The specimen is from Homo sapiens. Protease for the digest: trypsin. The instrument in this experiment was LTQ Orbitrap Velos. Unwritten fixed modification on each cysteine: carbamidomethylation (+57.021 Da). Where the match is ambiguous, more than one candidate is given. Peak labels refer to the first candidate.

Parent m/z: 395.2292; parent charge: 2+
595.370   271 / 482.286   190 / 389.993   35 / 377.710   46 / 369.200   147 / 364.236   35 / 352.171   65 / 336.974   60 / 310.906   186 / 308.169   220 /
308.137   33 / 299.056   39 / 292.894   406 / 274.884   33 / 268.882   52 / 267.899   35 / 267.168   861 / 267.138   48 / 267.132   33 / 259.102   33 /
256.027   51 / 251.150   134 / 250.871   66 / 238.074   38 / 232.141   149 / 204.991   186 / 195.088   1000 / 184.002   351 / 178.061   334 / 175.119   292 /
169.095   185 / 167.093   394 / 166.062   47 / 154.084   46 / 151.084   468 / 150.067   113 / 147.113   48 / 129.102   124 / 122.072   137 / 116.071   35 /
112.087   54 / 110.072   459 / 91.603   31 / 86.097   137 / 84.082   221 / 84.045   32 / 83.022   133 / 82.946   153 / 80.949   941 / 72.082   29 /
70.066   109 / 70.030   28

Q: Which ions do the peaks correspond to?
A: y1 +R at 175.119; y2 +G at 232.141; y3 +H at 369.200; y4 +I at 482.286; y5 +L at 595.370; b2 +GH at 195.088; b3 +L at 308.169; y3-NH3 at 352.171; a2 at 167.093; internal HLI at 364.236; L/I immonium at 86.097; H immonium at 110.072; R-NH3 immonium at 112.087

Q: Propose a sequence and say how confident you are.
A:
#1 GHLIHGR (very high)

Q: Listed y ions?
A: y1, y2, y3, y4 and y5.